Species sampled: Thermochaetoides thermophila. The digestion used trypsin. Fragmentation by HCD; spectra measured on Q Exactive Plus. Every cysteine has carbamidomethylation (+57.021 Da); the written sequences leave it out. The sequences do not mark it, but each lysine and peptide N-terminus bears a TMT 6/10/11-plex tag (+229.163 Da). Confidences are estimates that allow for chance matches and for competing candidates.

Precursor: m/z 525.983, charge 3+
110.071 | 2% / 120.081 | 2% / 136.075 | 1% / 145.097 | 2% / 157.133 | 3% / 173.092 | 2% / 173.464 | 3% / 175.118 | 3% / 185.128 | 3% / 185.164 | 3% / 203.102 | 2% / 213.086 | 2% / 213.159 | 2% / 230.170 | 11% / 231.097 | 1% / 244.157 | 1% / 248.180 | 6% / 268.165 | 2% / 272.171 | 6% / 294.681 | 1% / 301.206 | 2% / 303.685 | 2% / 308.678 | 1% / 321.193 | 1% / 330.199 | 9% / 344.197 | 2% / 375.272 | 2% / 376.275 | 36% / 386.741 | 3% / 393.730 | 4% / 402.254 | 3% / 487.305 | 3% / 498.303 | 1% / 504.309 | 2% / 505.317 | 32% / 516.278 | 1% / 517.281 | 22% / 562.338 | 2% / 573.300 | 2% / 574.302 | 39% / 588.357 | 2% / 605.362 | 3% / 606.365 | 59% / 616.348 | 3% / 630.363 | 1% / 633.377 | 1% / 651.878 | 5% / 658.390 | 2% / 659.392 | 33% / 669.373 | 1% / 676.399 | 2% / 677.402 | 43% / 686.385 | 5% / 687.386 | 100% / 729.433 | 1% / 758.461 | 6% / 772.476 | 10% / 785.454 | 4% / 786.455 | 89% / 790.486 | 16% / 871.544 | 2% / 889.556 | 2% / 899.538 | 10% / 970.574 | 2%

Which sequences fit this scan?
ATN(+0.98)GIVLATEK
Assignment confidence: 99%
Not ruled out: none found

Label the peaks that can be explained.
145.097,internal-AT-CO
157.133,internal-LA-CO
173.092,internal-AT
185.128,internal-LA
185.164,internal-IV-CO
203.102,internal-TE-CO
213.086,internal-TE-H2O
213.159,internal-IV
230.170,cleaved tag
231.097,internal-TE
244.157,y2-H2O^2
294.681,y3-H2O^2
301.206,b1
303.685,y3^2
330.199,y4-H2O^2
376.275,y1
386.741,y5-H2O^2
402.254,b2
487.305,y2-H2O
505.317,y2
517.281,b3
574.302,b4
588.357,y3-H2O
606.365,y3
659.392,y4-H2O
669.373,b5-H2O
677.402,y4
687.386,b5
758.461,a6
772.476,y5-H2O
786.455,b6
790.486,y5
871.544,y6-H2O
889.556,y6
899.538,b7
970.574,b8